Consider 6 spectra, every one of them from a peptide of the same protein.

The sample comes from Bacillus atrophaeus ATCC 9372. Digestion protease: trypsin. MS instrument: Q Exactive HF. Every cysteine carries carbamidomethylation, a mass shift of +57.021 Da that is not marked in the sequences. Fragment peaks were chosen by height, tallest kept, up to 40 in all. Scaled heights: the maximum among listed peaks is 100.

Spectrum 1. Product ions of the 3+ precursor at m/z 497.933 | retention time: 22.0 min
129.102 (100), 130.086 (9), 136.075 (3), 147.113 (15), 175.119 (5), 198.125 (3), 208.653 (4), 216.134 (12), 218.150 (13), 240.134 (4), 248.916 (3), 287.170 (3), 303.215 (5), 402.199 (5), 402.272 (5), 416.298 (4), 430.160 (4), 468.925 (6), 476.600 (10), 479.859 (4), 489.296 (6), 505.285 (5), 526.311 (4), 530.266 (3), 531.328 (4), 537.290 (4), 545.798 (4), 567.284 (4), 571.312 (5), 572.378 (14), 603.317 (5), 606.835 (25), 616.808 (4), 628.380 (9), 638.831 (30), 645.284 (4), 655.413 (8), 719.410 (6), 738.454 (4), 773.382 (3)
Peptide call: SKADQDKM(ox)GIALAK
Conf.: 99%
Fragment matches: y1-H2O 129.102, y1-NH3 130.086, y1 147.113, b2-H2O 198.125, b2 216.134, y2 218.150, b3 287.170, b4 402.199, y4 402.272, int(ADQD) 430.160, y13+++ 468.925, precursor-CH4SO+++ 476.600, y10-NH3++ 537.290, y10++ 545.798, y11-CH4SO++ 571.312, y6 572.378, y11++ 603.317, y12-CH4SO++ 606.835, y12++ 638.831, b6 645.284, y7-CH4SO 655.413, y7 719.410, b7 773.382

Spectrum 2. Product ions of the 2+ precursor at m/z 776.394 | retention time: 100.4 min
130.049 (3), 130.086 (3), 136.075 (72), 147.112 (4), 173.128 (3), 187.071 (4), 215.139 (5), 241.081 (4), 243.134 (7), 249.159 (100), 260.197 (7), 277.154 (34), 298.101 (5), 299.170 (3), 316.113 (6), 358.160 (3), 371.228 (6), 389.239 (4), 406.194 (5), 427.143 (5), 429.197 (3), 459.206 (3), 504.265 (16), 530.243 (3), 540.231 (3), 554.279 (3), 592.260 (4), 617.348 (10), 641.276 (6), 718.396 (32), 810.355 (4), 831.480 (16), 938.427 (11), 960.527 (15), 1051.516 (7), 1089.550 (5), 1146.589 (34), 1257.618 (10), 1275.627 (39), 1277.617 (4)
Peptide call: YLEGEEITIDELK
Conf.: 99%
Fragment matches: y1-NH3 130.086, immonium Y 136.075, y1 147.112, int(EG) 187.071, int(IT) 215.139, int(LE) 243.134, a2 249.159, y2 260.197, b2 277.154, int(EGE-H2O) 298.101, int(EGE) 316.113, int(IDE) 358.160, y3-H2O 371.228, y3 389.239, b3 406.194, int(LEGE) 429.197, int(TIDE) 459.206, y4 504.265, b5 592.260, y5 617.348, y6 718.396, y7 831.480, y8 960.527, y10 1146.589, y11-H2O 1257.618, y11 1275.627

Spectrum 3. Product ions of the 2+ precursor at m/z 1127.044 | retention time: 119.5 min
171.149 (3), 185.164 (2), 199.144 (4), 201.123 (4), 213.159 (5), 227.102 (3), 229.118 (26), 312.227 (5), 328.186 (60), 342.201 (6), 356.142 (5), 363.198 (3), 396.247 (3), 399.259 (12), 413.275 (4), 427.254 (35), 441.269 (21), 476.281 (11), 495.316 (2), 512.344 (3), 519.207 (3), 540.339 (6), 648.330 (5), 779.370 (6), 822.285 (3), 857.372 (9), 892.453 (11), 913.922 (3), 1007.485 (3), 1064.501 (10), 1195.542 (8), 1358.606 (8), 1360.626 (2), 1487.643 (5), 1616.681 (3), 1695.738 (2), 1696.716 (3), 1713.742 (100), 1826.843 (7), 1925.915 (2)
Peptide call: VEVVIPEEYMGDIMGDITSR
Conf.: 99%
Fragment matches: int(VV-CO) 171.149, int(VI-CO) 185.164, int(VV) 199.144, a2 201.123, int(VI) 213.159, int(PE) 227.102, b2 229.118, int(VVI) 312.227, b3 328.186, int(PEE) 356.142, y3 363.198, a4 399.259, b4 427.254, int(EVVI) 441.269, y4 476.281, a5 512.344, int(PEEY) 519.207, b5 540.339, y6 648.330, y7 779.370, y15++ 857.372, y8 892.453, y16++ 913.922, y9 1007.485, y10 1064.501, y11 1195.542, y12 1358.606, y13 1487.643, y14 1616.681, y15-H2O 1695.738, y15-NH3 1696.716, y15 1713.742

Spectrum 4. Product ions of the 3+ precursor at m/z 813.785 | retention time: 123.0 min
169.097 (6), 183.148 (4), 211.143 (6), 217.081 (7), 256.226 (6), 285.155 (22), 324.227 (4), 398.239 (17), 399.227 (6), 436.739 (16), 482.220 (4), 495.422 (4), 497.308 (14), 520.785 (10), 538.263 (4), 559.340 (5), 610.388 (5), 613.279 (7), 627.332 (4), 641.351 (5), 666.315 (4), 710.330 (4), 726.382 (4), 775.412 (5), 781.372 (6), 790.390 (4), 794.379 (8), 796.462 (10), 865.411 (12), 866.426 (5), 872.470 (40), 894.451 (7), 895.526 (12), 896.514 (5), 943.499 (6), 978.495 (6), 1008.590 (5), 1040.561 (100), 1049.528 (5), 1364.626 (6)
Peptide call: GVQLVLDAVLDYLPAPTDVEAIK
Conf.: 99%
Fragment matches: int(PA) 169.097, int(LP-CO) 183.148, int(LP) 211.143, int(TD) 217.081, b3 285.155, b4 398.239, y8++ 436.739, int(PAPTD) 482.220, b5 497.308, y10++ 520.785, y5 559.340, b6 610.388, int(PTDVEA) 613.279, y7 775.412, b8 796.462, y8 872.470, b9 895.526, y9 943.499, b10 1008.590, y10 1040.561

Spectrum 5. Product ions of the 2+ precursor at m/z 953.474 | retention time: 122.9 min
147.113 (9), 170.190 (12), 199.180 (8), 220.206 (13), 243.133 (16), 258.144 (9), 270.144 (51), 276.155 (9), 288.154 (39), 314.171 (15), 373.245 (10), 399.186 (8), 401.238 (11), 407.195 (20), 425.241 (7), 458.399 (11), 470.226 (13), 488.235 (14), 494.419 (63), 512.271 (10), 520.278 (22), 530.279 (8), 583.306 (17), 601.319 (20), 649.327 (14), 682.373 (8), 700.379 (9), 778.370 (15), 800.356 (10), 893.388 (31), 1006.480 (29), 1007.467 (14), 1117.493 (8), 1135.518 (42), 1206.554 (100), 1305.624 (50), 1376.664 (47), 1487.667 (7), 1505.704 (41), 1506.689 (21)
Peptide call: SSLIEAVAELDEELMEK
Conf.: 99%
Fragment matches: y1 147.113, int(IE) 243.133, y2-H2O 258.144, b3-H2O 270.144, y2 276.155, b3 288.154, int(IEA) 314.171, a4 373.245, b4 401.238, y3 407.195, b5-H2O 512.271, y4 520.278, b5 530.279, b6-H2O 583.306, b6 601.319, y5 649.327, b7-H2O 682.373, b7 700.379, y6 778.370, y7 893.388, y8 1006.480, y9-H2O 1117.493, y9 1135.518, y10 1206.554, y11 1305.624, y12 1376.664, y13 1505.704

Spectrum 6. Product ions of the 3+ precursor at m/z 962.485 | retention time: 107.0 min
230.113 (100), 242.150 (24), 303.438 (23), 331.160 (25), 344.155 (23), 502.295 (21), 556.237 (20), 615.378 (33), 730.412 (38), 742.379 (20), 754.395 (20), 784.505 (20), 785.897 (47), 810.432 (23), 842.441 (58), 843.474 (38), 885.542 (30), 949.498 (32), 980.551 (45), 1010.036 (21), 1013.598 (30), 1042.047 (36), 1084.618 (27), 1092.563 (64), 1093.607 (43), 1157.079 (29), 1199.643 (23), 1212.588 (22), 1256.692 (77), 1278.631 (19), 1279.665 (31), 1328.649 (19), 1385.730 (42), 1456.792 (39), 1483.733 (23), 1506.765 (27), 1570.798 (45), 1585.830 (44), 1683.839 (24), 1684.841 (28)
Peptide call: TQTNQETGQTIISGM(ox)GELHLDIIVDR
Conf.: 99%
Fragment matches: b2 230.113, b3 331.160, int(QTN) 344.155, y4 502.295, b5-NH3 556.237, y5 615.378, y6 730.412, y13++ 742.379, y14++ 785.897, y15-CH4SO++ 810.432, y15++ 842.441, y17++ 949.498, y8 980.551, y19-CH4SO++ 1010.036, y19++ 1042.047, y20++ 1092.563, y21++ 1157.079, y22-NH3++ 1212.588, y24++ 1328.649, y13 1483.733, y14 1570.798

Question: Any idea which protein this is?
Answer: Elongation factor G (fusA, A0ABN3ZF15).

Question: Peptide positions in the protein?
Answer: SSLIEAVAELDEELMEK (212-228), YLEGEEITIDELK (229-241), GVQLVLDAVLDYLPAPTDVEAIK (266-288), SKADQDKMGIALAK (415-428), TQTNQETGQTIISGMGELHLDIIVDR (438-463), VEVVIPEEYMGDIMGDITSR (606-625).

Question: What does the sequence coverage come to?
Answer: They account for 113 of the protein's 692 residues (16%).